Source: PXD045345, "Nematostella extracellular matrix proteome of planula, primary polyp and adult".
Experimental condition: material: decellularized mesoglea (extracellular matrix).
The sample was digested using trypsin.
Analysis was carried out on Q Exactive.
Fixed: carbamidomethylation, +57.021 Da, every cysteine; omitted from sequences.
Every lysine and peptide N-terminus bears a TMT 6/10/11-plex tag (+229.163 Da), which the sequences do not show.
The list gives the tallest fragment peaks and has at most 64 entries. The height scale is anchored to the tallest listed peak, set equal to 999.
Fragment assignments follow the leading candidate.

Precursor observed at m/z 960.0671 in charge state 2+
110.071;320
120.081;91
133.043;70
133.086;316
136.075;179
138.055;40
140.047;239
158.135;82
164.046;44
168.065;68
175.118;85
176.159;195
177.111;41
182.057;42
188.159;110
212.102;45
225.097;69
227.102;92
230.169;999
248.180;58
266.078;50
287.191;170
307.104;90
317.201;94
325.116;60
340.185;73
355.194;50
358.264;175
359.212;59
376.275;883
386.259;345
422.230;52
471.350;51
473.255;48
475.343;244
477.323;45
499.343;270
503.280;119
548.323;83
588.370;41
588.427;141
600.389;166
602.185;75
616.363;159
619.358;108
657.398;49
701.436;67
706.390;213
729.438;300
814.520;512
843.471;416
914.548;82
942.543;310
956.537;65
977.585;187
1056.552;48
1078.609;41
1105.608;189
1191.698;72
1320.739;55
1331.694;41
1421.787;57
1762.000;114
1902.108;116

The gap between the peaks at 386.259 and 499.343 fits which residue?
The step is 113.084; leucine or isoleucine (L/I) has residue mass 113.084 and matches it.

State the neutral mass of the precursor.
Multiplying (m/z − 1.00728) by 2 gives a neutral mass of 1918.120 Da.

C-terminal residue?
Lysine, K.

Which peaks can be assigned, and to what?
{"y1": 376.275, "y2": 475.343, "y3": 588.427, "y5": 814.520, "y6": 977.585, "b1": 287.191, "b2": 386.259, "b3": 499.343, "b4": 600.389, "b5": 729.438, "b6": 843.471, "b7": 942.543, "b8": 1105.608, "b10": 1331.694, "a2": 358.264, "a3": 471.350, "a5": 701.436, "a7": 914.548, "internal PE": 227.102, "internal PEI": 340.185, "Y immonium": 136.075, "cleaved tag": 230.169}

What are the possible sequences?
GVLTENVYPEIVK 0.99

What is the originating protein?
Serine/threonine protein phosphatase 2A regulatory subunit (NEMVEDRAFT_v1g159439, A7RJB0), residues 117 to 129.

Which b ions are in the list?
b1, b2, b3, b4, b5, b6, b7, b8 and b10.

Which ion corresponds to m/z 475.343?
At m/z 475.343 the ion is y2, which denotes the last 2 residues (VK), charge 1+.